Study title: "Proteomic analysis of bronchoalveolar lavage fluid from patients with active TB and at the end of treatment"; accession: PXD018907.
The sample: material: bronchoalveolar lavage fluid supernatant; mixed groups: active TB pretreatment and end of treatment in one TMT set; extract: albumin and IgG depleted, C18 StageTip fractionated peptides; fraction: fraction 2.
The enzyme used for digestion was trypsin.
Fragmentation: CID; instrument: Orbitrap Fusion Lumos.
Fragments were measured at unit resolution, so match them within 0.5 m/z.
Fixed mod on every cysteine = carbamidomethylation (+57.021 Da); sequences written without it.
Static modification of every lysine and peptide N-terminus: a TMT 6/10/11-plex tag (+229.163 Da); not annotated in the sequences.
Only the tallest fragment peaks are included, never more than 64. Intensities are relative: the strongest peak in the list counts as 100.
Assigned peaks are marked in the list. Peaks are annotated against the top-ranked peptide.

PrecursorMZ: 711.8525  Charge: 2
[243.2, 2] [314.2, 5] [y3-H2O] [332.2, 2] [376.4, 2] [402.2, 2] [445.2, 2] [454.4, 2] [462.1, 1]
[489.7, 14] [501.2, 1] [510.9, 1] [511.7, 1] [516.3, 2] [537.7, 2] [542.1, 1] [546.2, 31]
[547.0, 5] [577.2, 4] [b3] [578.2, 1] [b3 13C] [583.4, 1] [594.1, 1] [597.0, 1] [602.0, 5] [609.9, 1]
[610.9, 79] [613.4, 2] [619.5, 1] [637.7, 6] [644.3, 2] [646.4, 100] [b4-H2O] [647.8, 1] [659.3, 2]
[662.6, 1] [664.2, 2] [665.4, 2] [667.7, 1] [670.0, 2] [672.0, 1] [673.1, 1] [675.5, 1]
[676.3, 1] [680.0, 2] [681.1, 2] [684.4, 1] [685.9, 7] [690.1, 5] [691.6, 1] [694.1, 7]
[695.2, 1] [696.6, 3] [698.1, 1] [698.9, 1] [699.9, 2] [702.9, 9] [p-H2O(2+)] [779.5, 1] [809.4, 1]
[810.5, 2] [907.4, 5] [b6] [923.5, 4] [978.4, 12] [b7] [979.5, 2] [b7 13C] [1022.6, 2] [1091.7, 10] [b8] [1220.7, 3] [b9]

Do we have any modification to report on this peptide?
No, none.

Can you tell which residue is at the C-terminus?
Leucine or isoleucine (L/I)

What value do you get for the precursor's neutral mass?
First m/z − 1.00728, then × 2: 1421.690 Da.

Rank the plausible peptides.
DTMSDQALEAL (very high, 99%)

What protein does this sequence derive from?
Calpastatin (CAST, P20810), residues 284 to 294.

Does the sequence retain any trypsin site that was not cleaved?
None present.

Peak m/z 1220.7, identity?
The signal at m/z 1220.7 corresponds to b9, namely the first 9 residues (DTMSDQALE), charge 1+.